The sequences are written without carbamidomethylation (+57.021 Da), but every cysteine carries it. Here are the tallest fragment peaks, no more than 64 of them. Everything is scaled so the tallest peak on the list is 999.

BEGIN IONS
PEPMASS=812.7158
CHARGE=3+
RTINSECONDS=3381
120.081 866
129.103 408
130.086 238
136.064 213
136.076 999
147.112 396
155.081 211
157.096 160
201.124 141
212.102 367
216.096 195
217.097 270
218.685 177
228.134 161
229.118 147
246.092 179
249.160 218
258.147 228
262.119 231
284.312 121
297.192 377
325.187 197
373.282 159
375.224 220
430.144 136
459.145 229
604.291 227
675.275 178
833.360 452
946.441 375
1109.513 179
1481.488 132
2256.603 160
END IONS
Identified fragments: 147.112 y1; 375.224 y3; 604.291 y5; 833.360 y7; 946.441 y8; 1109.513 y9; 229.118 b2; 675.275 b6; 129.103 y1-H2O; 130.086 y1-NH3; 258.147 y2-H2O; 201.124 a2; 155.081 internal-PG; 212.102 internal-PGG; 216.096 internal-QS; 228.134 internal-NI; 246.092 internal-NM; 325.187 internal-PGGL; 459.145 internal-NDND; 136.076 Y immonium
Best match: LDSNMNIQSPGGLYLNDNDVEK
Conf.: high
Lower-ranked matches: n/a
Formula: C102H162N28O39S; Precursor error: -0.8 ppm; Explained intensity: 64%; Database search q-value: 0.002; Protein: Glucose-methanol-choline oxidoreductase N-terminal domain-containing protein (PROFUN_10592, A0A2P6ND13); Species: Planoprotostelium fungivorum; Measured neutral mass: 2435.126 Da

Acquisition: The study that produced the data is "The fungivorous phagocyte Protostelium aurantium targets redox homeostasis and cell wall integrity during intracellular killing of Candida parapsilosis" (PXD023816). Species listed for the study: Lodderomyces parapsilosis and Planoprotostelium fungivorum. Experimental condition: material: amoeba trophozoite cytoplasmic granules; medium: 2 mM phosphate buffer with Candida parapsilosis as food; extract: 2% acetic acid extract of membrane pellet, 10 kDa concentrated. The proteins had been digested by trypsin. Source instrument: Q Exactive HF.